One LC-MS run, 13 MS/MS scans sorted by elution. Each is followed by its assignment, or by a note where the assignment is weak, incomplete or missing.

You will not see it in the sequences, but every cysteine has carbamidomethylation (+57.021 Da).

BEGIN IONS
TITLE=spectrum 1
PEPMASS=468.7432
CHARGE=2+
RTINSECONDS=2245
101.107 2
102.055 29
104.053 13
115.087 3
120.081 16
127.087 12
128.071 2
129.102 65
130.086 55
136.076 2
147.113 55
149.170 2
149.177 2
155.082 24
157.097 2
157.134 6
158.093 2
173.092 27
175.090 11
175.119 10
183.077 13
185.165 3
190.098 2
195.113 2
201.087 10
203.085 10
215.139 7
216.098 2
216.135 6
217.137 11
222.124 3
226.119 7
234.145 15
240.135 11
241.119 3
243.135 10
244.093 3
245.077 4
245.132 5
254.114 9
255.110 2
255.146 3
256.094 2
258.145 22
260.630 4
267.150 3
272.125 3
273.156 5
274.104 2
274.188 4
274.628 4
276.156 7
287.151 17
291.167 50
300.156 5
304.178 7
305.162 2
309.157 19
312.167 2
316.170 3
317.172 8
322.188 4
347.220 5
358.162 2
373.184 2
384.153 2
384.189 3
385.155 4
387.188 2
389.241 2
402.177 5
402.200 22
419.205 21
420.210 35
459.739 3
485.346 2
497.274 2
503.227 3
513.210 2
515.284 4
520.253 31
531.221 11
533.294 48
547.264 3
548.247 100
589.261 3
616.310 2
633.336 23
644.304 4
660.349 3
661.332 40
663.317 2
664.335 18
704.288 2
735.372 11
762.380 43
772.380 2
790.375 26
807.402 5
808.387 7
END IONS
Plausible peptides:
* FRDELEK (confidence 98%)
Chemical formula: C41H65N11O14 | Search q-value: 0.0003 | Protein's organism: Fusobacterium nucleatum
Annotation:
mz,ion
101.107,Imm-K
102.055,Imm-E
120.081,Imm-F
129.102,y1-H2O
130.086,y1-NH3
147.113,y1
258.145,y2-H2O
274.628,b4++
276.156,y2
287.151,b2-NH3
304.178,b2
358.162,int DEL
389.241,y3
402.177,b3-NH3
419.205,b3
459.739,precursor-H2O++
520.253,a4
531.221,b4-NH3
548.247,b4
633.336,a5
644.304,b5-NH3
661.332,b5
762.380,a6
772.380,y6-NH3
790.375,b6
Another precursor seems to contribute: EAAMLEGSK, 2+, precursor 468.23. Ions: b2 201.087, y2 234.145, b3 272.125, y3 291.167, y4 420.210, y5 533.294, y6 664.335, y7 735.372

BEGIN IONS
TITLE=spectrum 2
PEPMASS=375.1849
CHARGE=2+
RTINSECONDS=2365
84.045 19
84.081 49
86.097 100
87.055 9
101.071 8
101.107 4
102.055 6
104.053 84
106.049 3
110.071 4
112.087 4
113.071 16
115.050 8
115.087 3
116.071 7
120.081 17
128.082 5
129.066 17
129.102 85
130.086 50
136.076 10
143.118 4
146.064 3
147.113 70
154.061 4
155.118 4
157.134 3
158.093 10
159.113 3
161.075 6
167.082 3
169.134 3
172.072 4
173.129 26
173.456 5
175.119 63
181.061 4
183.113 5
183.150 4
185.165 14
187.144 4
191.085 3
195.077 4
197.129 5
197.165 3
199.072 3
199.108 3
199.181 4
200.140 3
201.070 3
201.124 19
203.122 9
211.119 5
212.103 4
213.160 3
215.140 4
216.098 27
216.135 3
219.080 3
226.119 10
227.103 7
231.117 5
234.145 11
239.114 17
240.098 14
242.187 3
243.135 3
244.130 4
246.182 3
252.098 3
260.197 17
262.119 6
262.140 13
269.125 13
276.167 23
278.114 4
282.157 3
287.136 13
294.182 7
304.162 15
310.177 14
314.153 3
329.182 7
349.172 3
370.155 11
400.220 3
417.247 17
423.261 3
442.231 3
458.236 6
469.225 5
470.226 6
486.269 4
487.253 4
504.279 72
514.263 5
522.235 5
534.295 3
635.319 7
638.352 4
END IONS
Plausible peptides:
* GGMSLER (confidence 95%)
Chemical formula: C29H52N10O11S | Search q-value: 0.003 | Protein's organism: Fusobacterium nucleatum
Annotation:
mz,ion
84.045,Imm-E-H2O
86.097,Imm-L/I
87.055,a2
102.055,Imm-E
104.053,Imm-M
112.087,Imm-R-NH3
115.050,b2
158.093,y1-NH3
175.119,y1
244.130,y4-NH3++
287.136,y2-NH3
304.162,y2
400.220,y3-NH3
417.247,y3
486.269,y4-H2O
487.253,y4-NH3
504.279,y4
635.319,y5

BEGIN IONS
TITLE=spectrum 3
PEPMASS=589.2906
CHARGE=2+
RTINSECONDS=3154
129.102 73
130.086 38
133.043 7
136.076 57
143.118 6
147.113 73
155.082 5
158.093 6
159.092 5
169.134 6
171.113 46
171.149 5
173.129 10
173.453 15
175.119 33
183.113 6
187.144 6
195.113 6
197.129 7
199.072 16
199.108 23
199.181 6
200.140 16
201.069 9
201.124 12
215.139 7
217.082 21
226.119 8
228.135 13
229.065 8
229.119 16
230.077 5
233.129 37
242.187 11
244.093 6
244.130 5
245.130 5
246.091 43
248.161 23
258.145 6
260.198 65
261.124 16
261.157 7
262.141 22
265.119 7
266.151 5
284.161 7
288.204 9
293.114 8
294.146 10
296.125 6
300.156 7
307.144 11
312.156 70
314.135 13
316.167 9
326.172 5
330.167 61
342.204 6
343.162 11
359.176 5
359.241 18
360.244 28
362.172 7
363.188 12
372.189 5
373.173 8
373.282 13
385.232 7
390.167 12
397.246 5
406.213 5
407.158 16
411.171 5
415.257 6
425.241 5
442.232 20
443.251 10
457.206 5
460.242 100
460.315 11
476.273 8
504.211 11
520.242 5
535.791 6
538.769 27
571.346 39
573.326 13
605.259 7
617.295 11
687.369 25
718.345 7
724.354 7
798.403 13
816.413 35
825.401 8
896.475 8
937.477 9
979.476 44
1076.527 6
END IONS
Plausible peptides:
* TPYENLPTDK (confidence 99%)
Chemical formula: C52H80N12O19 | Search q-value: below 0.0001 | Protein's organism: Fusobacterium nucleatum
Annotation:
mz,ion
129.102,y1-H2O
130.086,y1-NH3
136.076,Imm-Y
147.113,y1
171.113,a2
199.108,b2
244.130,y2-H2O
262.141,y2
296.125,int PTD-H2O
314.135,int PTD
362.172,b3
363.188,y3
390.167,int PYE
407.158,int YEN
442.232,y4-H2O
460.242,y4
504.211,int PYEN
520.242,int YENL
538.769,y9++
573.326,y5
605.259,b5
617.295,int PYENL
687.369,y6
718.345,b6
798.403,y7-H2O
816.413,y7
979.476,y8
1076.527,y9

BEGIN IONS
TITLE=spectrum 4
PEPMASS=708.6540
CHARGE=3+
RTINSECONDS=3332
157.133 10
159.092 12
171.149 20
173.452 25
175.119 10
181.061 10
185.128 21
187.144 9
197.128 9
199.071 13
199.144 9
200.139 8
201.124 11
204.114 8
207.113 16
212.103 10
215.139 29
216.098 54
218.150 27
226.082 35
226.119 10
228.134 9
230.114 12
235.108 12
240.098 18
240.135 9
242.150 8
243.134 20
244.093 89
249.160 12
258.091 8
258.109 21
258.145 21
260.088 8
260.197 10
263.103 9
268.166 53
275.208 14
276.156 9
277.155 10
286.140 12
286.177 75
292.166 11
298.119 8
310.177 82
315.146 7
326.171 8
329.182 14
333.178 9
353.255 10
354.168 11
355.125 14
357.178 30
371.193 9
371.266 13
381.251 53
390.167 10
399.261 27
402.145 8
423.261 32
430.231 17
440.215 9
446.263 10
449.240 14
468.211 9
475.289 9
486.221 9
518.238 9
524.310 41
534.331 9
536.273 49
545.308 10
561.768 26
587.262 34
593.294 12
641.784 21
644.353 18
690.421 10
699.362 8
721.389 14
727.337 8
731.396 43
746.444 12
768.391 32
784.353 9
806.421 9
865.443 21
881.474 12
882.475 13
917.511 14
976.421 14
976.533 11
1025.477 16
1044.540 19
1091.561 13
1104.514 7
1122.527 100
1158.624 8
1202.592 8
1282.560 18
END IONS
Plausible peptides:
* NEIEADGLCPCGSGKPYEK (confidence 99%)
Chemical formula: C88H138N24O33S2 | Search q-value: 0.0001 | Protein's organism: Fusobacterium nucleatum
Annotation:
mz,ion
216.098,a2
226.082,b2-H2O
244.093,b2
258.145,y2-H2O
276.156,y2
286.140,int DGL
329.182,a3
357.178,b3
390.167,int PYE
402.145,int PCGS
468.211,b4-H2O
486.221,b4
536.273,y4
561.768,y10++
587.262,int PCGSGK
641.784,y11++
721.389,y6
784.353,y14++
865.443,y8
1025.477,y9
1104.514,y10-H2O
1122.527,y10
1282.560,y11
Another precursor seems to contribute: QEIYISYQDKK, 2+, precursor 707.86. Ions: b2 258.109, y2 275.208, b3 371.193, y6 768.391, y7 881.474, y8 1044.540

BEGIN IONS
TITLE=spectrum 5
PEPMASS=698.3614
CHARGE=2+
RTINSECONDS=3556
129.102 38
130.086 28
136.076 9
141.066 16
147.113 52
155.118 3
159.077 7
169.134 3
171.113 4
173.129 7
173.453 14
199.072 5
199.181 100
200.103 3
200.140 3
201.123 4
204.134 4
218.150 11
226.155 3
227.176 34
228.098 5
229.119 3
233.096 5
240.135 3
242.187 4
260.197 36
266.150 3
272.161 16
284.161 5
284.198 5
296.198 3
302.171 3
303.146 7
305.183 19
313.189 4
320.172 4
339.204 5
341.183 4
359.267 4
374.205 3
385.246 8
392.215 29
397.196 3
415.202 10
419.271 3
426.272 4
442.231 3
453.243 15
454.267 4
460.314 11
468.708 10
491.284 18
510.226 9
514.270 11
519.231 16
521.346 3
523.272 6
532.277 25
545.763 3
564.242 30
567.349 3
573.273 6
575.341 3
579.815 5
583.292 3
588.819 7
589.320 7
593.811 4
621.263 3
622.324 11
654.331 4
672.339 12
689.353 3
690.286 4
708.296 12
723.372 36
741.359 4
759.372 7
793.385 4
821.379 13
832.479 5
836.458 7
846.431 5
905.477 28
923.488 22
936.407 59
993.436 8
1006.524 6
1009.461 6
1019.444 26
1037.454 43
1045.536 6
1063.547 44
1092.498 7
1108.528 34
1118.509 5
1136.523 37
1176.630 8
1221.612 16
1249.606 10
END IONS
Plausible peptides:
* YREDGSLDTVIK (confidence 99%)
Chemical formula: C60H98N16O22 | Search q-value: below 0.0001 | Protein's organism: Fusobacterium nucleatum
Annotation:
mz,ion
129.102,y1-H2O
130.086,y1-NH3
136.076,Imm-Y
147.113,y1
242.187,y2-H2O
260.197,y2
303.146,b2-NH3
320.172,b2
359.267,y3
460.314,y4
468.708,b8++
510.226,b9-H2O++
519.231,b9++
564.242,b4
575.341,y5
621.263,b5
689.353,precursor-H2O++
690.286,b6-H2O
708.296,b6
793.385,a7
821.379,b7
832.479,y8
936.407,b8
1009.461,a9
1019.444,b9-H2O
1037.454,b9
1108.528,a10
1118.509,b10-H2O
1136.523,b10
1221.612,a11
1249.606,b11

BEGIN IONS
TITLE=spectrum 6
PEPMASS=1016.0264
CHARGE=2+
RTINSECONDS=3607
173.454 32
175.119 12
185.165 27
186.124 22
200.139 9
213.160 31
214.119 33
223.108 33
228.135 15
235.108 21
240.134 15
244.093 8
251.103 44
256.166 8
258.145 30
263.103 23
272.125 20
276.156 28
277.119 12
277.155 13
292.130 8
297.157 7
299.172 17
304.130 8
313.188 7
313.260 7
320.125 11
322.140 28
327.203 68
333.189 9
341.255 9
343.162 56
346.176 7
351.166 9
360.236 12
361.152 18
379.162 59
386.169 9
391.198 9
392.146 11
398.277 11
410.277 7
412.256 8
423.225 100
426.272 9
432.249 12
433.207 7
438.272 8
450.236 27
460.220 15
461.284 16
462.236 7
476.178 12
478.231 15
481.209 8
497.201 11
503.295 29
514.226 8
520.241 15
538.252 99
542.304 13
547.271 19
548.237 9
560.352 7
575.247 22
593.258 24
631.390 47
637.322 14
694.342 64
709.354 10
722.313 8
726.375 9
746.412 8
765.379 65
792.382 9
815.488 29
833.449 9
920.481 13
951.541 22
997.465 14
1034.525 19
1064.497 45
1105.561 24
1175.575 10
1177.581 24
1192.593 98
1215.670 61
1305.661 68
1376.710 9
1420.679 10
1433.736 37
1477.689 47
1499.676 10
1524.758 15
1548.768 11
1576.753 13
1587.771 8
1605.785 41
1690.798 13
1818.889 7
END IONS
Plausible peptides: none found

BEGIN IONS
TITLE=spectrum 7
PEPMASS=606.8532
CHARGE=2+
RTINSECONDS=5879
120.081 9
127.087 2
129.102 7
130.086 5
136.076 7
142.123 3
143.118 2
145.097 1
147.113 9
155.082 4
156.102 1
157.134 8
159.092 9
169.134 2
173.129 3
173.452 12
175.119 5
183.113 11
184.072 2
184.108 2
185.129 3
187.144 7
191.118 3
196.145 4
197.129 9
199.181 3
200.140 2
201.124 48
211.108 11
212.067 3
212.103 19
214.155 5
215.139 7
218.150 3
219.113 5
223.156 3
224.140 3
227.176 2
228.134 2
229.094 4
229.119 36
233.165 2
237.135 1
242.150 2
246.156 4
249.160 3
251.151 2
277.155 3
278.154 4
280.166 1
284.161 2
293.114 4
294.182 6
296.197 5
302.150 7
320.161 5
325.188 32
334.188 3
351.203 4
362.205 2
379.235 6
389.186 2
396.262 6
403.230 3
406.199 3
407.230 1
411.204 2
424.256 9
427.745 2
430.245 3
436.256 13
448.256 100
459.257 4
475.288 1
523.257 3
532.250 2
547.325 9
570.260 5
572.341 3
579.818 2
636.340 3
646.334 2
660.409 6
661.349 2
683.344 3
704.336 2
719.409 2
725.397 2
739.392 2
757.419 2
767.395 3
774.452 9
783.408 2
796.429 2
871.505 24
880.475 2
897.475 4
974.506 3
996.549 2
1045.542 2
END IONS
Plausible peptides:
* EVIPNLVPGFK (confidence 99%)
Chemical formula: C58H93N13O15 | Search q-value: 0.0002 | Protein's organism: Fusobacterium nucleatum
Annotation:
mz,ion
120.081,Imm-F
127.087,int PG-CO
129.102,y1-H2O
130.086,y1-NH3
147.113,y1
155.082,int PG
169.134,int VP-CO
184.108,int PN-CO
197.129,int VP
200.140,int NL-CO
201.124,a2
211.108,b2-H2O
212.103,int PN
228.134,int NL
229.119,b2
277.155,y2-NH3
294.182,y2
302.150,int PGF
325.188,int IPN
351.203,y3
424.256,int VIPN
427.745,y8-NH3++
430.245,y4-H2O
436.256,y8++
448.256,y4
547.325,y5
660.409,y6
757.419,y7-NH3
774.452,y7
871.505,y8
Another precursor seems to contribute: ITVTLIYEMK, 2+, precursor 605.84. Ions: b2 215.139, y2 278.154, y4 570.260, y5 683.344, y6 796.429, y7 897.475, y8 996.549

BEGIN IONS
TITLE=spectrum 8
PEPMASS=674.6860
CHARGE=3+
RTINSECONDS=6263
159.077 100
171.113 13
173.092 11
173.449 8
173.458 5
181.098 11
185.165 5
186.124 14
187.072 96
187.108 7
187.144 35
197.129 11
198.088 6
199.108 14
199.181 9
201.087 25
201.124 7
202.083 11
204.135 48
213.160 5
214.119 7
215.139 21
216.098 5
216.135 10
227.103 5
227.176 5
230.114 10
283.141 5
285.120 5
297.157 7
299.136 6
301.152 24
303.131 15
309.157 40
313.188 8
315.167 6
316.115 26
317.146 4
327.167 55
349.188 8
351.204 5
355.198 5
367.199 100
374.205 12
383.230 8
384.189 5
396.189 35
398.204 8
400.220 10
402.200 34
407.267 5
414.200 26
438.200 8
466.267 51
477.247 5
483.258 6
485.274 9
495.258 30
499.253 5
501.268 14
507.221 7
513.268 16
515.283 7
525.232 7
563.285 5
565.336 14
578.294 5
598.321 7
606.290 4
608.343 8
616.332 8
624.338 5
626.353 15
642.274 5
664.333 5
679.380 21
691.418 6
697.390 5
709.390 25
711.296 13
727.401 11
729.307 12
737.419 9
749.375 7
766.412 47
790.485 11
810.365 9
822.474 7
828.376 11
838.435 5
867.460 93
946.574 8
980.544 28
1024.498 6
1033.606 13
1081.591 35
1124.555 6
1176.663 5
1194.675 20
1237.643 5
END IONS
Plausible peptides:
* DAEPTQSVLTITSNVVYGK (confidence 99%)
Chemical formula: C88H144N22O32 | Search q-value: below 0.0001 | Protein's organism: Fusobacterium nucleatum
Annotation:
mz,ion
159.077,a2
171.113,int PT-CO
181.098,int PT-H2O
185.165,int VL-CO
186.124,y2-H2O
187.072,b2
187.108,y2-NH3
187.144,int LT-CO
197.129,int LT-H2O
198.088,int QS-H2O
199.108,int PT
202.083,int SN
204.135,y2
213.160,int VL
214.119,int NV
215.139,int LT
216.098,int QS
227.103,int EP
230.114,int TQ
283.141,int SNV-H2O
285.120,int TSN-H2O
297.157,int QSV-H2O
299.136,int TQS-H2O
301.152,int SNV
303.131,int TSN
309.157,int PTQ-H2O
313.188,int NVV
315.167,int QSV
316.115,b3
317.146,int TQS
327.167,int PTQ
349.188,y3-H2O
367.199,y3
400.220,int SNVV
402.200,int TSNV
414.200,int PTQS
466.267,y4
513.268,int PTQSV
565.336,y5
626.353,int PTQSVL
642.274,b6
679.380,y6
711.296,b7-H2O
729.307,b7
766.412,y7
810.365,b8-H2O
828.376,b8
867.460,y8
980.544,y9
1024.498,b10-H2O
1081.591,y10
1176.663,y11-H2O
1194.675,y11
Another precursor seems to contribute: AEISGVVGNLFIK, 2+, precursor 673.89. Ions: b2 201.087, y3 407.267, y6 691.418, y7 790.485, y9 946.574, y10 1033.606

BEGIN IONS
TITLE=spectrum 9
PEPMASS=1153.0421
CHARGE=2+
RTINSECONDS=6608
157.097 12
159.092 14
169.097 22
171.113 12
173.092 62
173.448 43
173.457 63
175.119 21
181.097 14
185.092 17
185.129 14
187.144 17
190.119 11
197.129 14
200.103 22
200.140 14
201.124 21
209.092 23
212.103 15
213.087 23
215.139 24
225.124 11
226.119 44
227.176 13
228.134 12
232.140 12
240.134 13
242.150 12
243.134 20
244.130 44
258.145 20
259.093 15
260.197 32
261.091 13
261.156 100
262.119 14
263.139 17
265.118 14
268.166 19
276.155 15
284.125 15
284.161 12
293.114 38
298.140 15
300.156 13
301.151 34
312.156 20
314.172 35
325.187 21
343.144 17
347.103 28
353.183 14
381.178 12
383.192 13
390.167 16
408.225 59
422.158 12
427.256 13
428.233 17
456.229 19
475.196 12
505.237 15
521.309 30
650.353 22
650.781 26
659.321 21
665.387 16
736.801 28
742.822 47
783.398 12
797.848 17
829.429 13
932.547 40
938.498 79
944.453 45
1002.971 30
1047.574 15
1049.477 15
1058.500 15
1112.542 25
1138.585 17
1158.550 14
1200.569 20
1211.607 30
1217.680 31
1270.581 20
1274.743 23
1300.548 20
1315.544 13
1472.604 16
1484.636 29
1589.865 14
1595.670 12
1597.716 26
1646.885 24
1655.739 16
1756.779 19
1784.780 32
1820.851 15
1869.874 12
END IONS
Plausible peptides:
* TAQPSPAEFRDYYEELFNK (confidence 90%)
Chemical formula: C105H149N25O34 | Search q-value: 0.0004 | Protein's organism: Fusobacterium nucleatum
Annotation:
mz,ion
173.092,b2
244.130,y2-NH3
261.156,y2
284.125,b3-NH3
298.140,int PAE
301.151,b3
353.183,int PSPA
381.178,b4-NH3
408.225,y3
422.158,int YEE
521.309,y4
650.353,y5
1002.971,y16++
1200.569,b11
1655.739,b14
1756.779,a15
1784.780,b15
1820.851,y14

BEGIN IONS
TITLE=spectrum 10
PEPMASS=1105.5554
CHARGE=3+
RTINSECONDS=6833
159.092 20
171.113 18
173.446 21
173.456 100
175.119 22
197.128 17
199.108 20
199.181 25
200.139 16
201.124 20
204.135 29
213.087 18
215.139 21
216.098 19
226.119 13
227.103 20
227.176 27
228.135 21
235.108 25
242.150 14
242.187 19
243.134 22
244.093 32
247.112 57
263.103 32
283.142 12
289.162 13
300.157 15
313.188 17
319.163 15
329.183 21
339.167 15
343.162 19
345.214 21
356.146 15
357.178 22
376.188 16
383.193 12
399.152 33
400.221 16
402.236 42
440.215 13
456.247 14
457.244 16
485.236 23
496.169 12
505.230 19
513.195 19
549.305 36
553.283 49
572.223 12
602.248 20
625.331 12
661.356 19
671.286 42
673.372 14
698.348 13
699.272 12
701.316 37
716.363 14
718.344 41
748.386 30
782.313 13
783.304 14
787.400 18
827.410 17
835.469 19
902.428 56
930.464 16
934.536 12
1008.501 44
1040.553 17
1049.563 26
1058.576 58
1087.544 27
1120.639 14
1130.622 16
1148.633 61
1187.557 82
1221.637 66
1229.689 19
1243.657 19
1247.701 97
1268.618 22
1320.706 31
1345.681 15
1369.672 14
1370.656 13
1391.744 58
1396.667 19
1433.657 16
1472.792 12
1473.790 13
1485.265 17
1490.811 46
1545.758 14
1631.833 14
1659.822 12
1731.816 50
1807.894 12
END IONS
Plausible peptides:
* ETLGILAHVDVVPEGDNWTYPPYSGTIADGK (confidence 90%)
Chemical formula: C150H224N36O49 | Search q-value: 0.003 | Protein's organism: Fusobacterium nucleatum
Annotation:
mz,ion
159.092,Imm-W
204.135,y2
213.087,b2-H2O
244.093,int ADG
300.157,int IAD
319.163,y3
357.178,int IADG
383.193,b4-H2O
399.152,int PEGD
513.195,int PEGDN
553.283,y11++
661.356,y7
699.272,int PEGDNW
748.386,y8
835.469,b8
934.536,b9
1008.501,y10
1049.563,b10
1087.544,y11-H2O
1120.639,a11
1130.622,b11-H2O
1148.633,b11
1229.689,b12-H2O
1247.701,b12
1268.618,y12
1369.672,y13
1473.790,b14
Another precursor seems to contribute: TLNPERDGLFCEIIFGPTK, 2+, precursor 1104.06. Ions: b2 215.139, b3 329.183, y3 345.214, y4 402.236, y5 549.305

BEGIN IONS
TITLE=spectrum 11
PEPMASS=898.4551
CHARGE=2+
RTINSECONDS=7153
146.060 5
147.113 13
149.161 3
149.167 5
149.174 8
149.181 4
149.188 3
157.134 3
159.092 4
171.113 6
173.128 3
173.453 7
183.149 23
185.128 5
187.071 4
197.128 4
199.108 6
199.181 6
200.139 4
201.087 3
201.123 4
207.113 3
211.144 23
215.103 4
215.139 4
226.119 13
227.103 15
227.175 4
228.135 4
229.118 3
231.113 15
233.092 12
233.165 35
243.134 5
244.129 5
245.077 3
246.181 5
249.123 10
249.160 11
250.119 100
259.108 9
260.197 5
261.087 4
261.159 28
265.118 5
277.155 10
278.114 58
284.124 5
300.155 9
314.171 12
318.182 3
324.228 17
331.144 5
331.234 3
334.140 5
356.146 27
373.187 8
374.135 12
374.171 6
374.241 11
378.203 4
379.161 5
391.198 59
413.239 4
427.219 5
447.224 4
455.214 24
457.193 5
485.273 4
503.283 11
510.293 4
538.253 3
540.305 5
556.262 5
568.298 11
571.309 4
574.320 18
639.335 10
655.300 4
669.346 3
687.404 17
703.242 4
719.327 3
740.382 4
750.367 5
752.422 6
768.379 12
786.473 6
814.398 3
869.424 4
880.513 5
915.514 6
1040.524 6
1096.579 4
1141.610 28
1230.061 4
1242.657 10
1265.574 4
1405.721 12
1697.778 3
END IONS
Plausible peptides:
* NYIYTPEEVLAELNK (confidence 90%)
Chemical formula: C82H126N18O27 | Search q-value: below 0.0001 | Protein's organism: Fusobacterium nucleatum
Annotation:
mz,ion
147.113,y1
157.134,int LA-CO
171.113,int TP-CO
185.128,int LA
199.108,int TP
200.139,int LN-CO
201.087,int AE
201.123,int EV-CO
215.139,int EL-CO
227.103,int PE
228.135,int LN
229.118,int EV
243.134,int EL
244.129,y2-NH3
249.160,int YI-CO
250.119,a2
261.087,b2-NH3
261.159,y2
265.118,int YT
277.155,int YI
278.114,b2
314.171,int LAE
356.146,int PEE
373.187,b3-H2O
374.171,b3-NH3
374.241,y3
378.203,int IYT
391.198,b3
413.239,int EVLA
455.214,int PEEV
457.193,int TPEE
485.273,y4-H2O
503.283,y4
568.298,int PEEVL
571.309,y10++
574.320,y5
639.335,int PEEVLA
687.404,y6
786.473,y7
915.514,y8
1141.610,y10
1242.657,y11
1405.721,y12

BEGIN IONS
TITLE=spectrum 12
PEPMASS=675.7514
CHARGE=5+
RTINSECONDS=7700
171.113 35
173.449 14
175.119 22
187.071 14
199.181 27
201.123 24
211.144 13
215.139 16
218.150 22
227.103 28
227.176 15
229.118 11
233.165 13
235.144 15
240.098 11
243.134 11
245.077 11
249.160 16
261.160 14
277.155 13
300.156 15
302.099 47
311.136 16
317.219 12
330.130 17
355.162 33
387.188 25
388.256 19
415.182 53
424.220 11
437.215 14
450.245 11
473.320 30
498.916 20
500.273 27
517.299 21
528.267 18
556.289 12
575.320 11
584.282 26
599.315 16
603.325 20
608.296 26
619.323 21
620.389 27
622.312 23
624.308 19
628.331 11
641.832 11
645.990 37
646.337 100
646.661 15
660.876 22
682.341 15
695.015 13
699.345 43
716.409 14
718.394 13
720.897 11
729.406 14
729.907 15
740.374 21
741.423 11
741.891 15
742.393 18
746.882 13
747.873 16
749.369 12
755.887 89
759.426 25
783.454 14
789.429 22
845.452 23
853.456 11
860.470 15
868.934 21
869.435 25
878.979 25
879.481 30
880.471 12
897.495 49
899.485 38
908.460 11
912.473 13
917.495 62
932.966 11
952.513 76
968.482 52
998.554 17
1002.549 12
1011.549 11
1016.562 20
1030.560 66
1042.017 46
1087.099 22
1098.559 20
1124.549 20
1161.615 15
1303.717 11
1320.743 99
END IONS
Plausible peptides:
* GFREILEGKHDDIPEQAFLYVGTIEEAVAK (confidence 99%)
Chemical formula: C153H236N38O48 | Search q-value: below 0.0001 | Protein's organism: Fusobacterium nucleatum
Annotation:
mz,ion
187.071,int EG
199.181,int IL-CO
201.123,y2-NH3
211.144,int IP
215.139,int TI
218.150,y2
227.103,int PE
227.176,int IL
229.118,int DI
233.165,int FL-CO
243.134,int EI
249.160,int LY-CO
261.160,int FL
277.155,int LY
317.219,y3
330.130,int EEA
355.162,int PEQ
388.256,y4
424.220,int FLY
450.245,y9-H2O++
500.273,y5-NH3
517.299,y5
603.325,b5
622.312,b16+++
628.331,y6-H2O
641.832,b11++
645.990,b17+++
646.337,y6
695.015,b18+++
699.345,b12++
716.409,b6
742.393,y7-NH3
746.882,b13-H2O++
755.887,b13++
759.426,y7
845.452,b7
860.470,y8
868.934,b15++
869.435,b15++ isotope
899.485,y9-H2O
917.495,y9
932.966,b16++
968.482,b17++
998.554,y10-H2O
1016.562,y10
1030.560,b9
1042.017,b18++
1098.559,b19++
1161.615,y11-H2O
Another precursor seems to contribute: IGEDIIGVFGELHPNLVNYFGIKR, 4+, precursor 675.87. Ions: b2 171.113, y1 175.119, b3 300.156, b4 415.182, y4 473.320, b5 528.267, y5 620.389, y6 783.454, y7 897.495, y11 1320.743

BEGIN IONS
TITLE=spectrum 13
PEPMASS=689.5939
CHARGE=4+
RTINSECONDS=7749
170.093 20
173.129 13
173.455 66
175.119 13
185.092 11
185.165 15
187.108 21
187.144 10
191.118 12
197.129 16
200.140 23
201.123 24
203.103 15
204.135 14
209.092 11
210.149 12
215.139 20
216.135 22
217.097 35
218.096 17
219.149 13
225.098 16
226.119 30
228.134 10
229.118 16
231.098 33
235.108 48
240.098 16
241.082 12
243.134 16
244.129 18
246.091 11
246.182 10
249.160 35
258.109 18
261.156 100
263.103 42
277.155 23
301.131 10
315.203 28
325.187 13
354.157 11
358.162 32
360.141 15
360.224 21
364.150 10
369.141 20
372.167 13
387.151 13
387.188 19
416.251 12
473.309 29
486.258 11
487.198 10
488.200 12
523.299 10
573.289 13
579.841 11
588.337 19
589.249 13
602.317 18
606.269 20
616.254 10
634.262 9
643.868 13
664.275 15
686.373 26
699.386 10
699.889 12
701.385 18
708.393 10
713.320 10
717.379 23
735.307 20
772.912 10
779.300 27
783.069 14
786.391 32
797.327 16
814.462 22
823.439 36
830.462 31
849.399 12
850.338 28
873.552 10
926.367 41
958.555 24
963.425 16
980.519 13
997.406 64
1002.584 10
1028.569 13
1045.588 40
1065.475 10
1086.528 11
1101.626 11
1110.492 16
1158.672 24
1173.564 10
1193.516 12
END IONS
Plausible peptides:
* FDFSHYEALTEEQLSKIEDIVNK (confidence 99%)
Chemical formula: C124H187N29O42 | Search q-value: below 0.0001 | Protein's organism: Fusobacterium nucleatum
Annotation:
mz,ion
235.108,a2
244.129,y2-NH3
261.156,y2
263.103,b2
354.157,int FSH-H2O
358.162,int IED
360.141,int TEE
360.224,y3
364.150,int YEA
369.141,int EEQ-H2O
372.167,int FSH
387.151,int EEQ
473.309,y4
486.258,int KIED
487.198,int DFSH
488.200,int TEEQ
523.299,y9++
579.841,y10++
588.337,y5
606.269,b10++
616.254,b5-H2O
634.262,b5
643.868,y11++
699.386,y12-H2O++
699.889,y12-H2O++ isotope
708.393,y12++
717.379,y6
772.912,y13++
797.327,b6
823.439,y14++
830.462,y7
926.367,b7
958.555,y8
997.406,b8
1028.569,y9-NH3
1045.588,y9
1110.492,b9
1158.672,y10
1193.516,b10-H2O

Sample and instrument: The sample analysed here came from Fusobacterium nucleatum subsp. nucleatum ATCC 23726. Digestion enzyme: trypsin. Instrument and fragmentation method: Orbitrap Fusion, HCD.